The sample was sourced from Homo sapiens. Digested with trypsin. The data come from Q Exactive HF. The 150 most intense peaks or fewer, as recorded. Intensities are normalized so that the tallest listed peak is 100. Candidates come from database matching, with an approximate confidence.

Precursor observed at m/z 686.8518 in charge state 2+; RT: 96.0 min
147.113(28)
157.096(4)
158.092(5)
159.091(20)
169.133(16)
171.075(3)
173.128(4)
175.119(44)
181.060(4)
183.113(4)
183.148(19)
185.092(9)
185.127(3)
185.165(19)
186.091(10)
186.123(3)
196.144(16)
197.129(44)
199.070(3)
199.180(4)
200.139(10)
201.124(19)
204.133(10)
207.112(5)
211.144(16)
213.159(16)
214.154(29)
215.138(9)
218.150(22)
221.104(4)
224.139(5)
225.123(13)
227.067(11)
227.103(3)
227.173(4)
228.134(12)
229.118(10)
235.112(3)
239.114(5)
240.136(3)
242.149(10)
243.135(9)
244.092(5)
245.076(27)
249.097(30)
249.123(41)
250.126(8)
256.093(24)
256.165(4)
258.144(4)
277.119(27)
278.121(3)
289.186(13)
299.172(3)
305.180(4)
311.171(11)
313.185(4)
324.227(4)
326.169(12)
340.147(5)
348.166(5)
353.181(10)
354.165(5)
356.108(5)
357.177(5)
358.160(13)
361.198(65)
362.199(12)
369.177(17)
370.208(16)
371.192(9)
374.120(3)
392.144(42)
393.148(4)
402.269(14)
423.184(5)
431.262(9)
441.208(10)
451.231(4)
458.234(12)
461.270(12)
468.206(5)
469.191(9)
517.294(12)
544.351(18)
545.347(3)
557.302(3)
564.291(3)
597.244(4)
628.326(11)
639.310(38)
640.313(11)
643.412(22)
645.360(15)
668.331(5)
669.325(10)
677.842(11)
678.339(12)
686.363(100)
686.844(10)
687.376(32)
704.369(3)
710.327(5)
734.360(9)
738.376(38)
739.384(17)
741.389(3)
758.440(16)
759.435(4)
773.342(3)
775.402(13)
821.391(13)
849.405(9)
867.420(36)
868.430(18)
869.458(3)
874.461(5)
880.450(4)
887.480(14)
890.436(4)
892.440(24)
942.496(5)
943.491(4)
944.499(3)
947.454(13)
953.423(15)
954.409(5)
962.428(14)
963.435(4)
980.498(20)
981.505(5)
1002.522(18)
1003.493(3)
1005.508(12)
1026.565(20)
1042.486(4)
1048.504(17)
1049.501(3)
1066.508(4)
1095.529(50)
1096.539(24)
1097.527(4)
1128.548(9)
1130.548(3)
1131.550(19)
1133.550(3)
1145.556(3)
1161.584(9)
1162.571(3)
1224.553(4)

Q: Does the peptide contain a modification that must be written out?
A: Nope.

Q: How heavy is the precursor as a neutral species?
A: Computed: 1371.689 Da. Method: (m/z − 1.00728) × 2.

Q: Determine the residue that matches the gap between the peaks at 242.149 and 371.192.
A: The match is glutamate (E): gap 129.043, residue mass 129.043.

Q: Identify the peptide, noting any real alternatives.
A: QLEDELQDLAAK (0.99)

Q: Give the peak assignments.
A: y1 147.11, y2-18 200.14, y2-17 201.12, a2 214.15, y2 218.15, b2-18 224.14, b2-17 225.12, b2 242.15, internal LAA 256.17, y3 289.19, internal LED-18 340.15, b3-18 353.18, b3-17 354.17, internal EDE-18 356.11, internal LQD 357.18, internal LED 358.16, b3 371.19, internal EDE 374.12, y4 402.27, b4-18 468.21, b4-17 469.19, y5 517.29, y6-17 628.33, y6 645.36, precursor-18^2 677.84, precursor-17^2 678.34, b6-18 710.33, y7 758.44, y8 887.48, b8-18 953.42, b8-17 954.41, b9-18 1066.51, y10 1131.55